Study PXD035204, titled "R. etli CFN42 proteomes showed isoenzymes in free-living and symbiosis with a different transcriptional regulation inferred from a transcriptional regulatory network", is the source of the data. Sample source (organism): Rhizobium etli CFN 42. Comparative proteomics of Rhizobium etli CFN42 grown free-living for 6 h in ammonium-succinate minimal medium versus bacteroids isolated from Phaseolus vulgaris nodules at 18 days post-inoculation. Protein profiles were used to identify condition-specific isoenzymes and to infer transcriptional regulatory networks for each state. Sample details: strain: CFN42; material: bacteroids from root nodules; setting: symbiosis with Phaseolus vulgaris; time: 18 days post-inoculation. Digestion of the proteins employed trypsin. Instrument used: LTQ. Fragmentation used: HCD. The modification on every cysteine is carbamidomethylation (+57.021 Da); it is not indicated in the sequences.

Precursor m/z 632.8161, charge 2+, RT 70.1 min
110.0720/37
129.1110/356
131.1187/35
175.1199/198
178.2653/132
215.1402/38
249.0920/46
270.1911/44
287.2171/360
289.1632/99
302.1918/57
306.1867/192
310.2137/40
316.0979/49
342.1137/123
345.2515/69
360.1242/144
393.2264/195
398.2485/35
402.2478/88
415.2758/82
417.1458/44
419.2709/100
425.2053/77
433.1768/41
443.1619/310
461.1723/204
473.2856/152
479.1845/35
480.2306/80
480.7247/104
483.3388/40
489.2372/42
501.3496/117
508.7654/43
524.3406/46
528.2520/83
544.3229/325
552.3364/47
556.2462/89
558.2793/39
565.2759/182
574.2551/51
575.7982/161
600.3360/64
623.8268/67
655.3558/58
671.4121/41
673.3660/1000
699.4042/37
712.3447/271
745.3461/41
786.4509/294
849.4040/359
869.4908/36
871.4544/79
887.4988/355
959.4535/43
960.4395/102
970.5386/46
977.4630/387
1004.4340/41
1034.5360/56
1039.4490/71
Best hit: ETM[Oxidation]TIEAAINR
Confidence in the match: confident
Formula: C51H89N15O20S
Calculated monoisotopic mass: 1263.6129 Da
Matched intensity: 38%
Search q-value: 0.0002
Species: Rhizobium etli
Precursor neutral mass: 1263.618 Da
Identified fragments: y1 at 175.1199 | y2 at 289.1632 | y3 at 402.2478 | y4 at 473.2856 | y5 at 544.3229 | y6 at 673.3660 | y7 at 786.4509 | y8 at 887.4988 | y9 at 1034.5360 | b4 at 479.1845 | y6-H2O at 655.3558 | y8-H2O at 869.4908 | y9-CH4SO at 970.5386 | y9-H2O^2+ at 508.7654 | b3-H2O at 360.1242 | b4-H2O at 461.1723 | b5-H2O at 574.2551